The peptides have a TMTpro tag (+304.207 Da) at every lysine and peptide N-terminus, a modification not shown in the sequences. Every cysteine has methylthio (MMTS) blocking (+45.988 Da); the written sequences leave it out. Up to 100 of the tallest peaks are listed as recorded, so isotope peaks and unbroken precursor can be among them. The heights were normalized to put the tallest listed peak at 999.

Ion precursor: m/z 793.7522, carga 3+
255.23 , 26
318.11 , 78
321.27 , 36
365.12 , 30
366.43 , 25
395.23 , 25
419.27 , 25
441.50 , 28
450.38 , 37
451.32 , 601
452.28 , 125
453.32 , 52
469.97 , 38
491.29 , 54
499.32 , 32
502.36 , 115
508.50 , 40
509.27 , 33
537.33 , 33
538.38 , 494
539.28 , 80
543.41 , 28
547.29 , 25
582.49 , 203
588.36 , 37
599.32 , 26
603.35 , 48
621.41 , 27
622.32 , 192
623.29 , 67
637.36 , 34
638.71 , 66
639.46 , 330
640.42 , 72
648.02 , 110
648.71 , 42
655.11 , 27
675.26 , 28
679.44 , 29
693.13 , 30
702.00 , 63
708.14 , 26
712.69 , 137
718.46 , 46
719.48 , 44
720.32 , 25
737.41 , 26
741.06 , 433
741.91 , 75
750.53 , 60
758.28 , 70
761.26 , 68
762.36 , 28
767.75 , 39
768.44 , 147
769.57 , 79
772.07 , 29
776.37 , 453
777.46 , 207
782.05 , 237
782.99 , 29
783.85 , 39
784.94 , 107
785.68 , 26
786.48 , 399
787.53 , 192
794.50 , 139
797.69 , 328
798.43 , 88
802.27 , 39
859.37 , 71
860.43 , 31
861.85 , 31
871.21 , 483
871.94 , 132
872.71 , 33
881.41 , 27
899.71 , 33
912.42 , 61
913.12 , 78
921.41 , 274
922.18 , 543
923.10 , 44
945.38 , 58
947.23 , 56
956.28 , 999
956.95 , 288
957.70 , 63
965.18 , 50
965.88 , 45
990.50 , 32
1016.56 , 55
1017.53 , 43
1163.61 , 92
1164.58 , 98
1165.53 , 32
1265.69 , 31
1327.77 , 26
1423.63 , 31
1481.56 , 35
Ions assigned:
  451.32 y1
  452.28 y1 isotope
  491.29 b1
  538.38 y2
  539.28 y2 isotope
  543.41 y7++
  582.49 b7++
  621.41 y3-H2O
  622.32 b2
  623.29 b2 isotope
  639.46 y3
  640.42 y3 isotope
  648.02 b8++
  712.69 b9++
  741.06 b10++
  768.44 y4-H2O
  769.57 y4-H2O isotope
  786.48 y4
  787.53 y4 isotope
  797.69 b11++
  798.43 b4-H2O
  871.21 b12++
  921.41 b13++
  956.28 b14-H2O++
  1016.56 b6
  1017.53 b6 isotope
  1163.61 b7
  1423.63 b9
What it could be:
- WMPPEAFMEGIFTSK (confidence 0.99)
Mods: only the fixed ones
Elemental formula: C99[13C]14H169N19[15N]4O28S2
From protein: ALK tyrosine kinase receptor (ALK, Q9UM73)
Position in protein: 1295-1309
Protein's organism: Homo sapiens

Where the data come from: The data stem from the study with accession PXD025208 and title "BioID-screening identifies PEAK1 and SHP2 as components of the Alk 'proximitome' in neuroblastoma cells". Species of origin: Homo sapiens. Recorded for this sample: strain: neuroblastoma cell line expressing inducible ALK-BirA*; material: cells; extract: streptavidin pull-down of biotinylated proteins. Enzymatic digestion was performed using trypsin. Fragmentation was carried out by CID, with Orbitrap Fusion Lumos as the instrument. The fragment scans are low resolution (about ±0.5 m/z).